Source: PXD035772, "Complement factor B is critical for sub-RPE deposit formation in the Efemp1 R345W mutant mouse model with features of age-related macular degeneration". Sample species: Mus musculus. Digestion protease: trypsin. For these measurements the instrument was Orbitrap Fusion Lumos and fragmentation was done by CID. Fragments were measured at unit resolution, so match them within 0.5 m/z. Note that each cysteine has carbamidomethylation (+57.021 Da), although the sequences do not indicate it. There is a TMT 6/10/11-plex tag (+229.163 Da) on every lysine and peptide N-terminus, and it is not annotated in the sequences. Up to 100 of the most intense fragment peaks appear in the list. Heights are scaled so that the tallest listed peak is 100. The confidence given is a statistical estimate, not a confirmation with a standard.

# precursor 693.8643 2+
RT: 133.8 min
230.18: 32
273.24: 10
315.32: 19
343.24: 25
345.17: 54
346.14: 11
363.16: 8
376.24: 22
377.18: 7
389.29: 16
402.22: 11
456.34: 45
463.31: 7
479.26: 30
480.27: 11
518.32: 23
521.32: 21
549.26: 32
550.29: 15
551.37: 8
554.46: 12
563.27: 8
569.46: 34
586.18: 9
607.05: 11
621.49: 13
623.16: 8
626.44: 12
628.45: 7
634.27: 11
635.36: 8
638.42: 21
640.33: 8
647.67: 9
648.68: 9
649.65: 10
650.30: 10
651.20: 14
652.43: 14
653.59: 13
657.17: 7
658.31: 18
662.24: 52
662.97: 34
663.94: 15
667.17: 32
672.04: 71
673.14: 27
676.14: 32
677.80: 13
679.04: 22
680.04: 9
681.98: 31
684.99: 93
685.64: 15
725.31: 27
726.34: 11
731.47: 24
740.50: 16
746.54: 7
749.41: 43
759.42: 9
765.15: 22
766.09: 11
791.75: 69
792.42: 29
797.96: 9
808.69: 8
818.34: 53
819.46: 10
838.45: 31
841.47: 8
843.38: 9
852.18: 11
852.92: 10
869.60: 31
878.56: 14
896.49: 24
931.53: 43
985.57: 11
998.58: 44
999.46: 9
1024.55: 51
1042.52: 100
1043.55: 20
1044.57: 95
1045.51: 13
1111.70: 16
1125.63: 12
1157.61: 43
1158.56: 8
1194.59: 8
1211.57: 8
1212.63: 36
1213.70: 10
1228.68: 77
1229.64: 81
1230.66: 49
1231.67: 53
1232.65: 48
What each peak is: y3 = 363.16; y5 = 638.42; y6 = 725.31; y7 = 838.45; y8 = 985.57; y9 = 1042.52; b1 = 345.17; b2 = 402.22; b3 = 549.26; b4 = 662.24; b5 = 749.41; b6 = 896.49; b7 = 1024.55; b8 = 1125.63; b9 = 1212.63; b5-18 = 731.47; b9-18 = 1194.59; a3 = 521.32; a4 = 634.27; parent-18(2+) = 684.99; b3 M+1 = 550.29; y6 M+1 = 726.34; y9 M+1 = 1043.55; b9 M+1 = 1213.70
Potential peptides:
* DGFLSFQTSR (confident)
Mods: only the fixed ones | Molecular formula: C59[13C]4H96N15[15N]O19 | Precursor mass error: -0.1 ppm | Cleavages seen: 9 of 9 | Precursor neutral mass: 1385.714 Da | Stretches of unproven order: none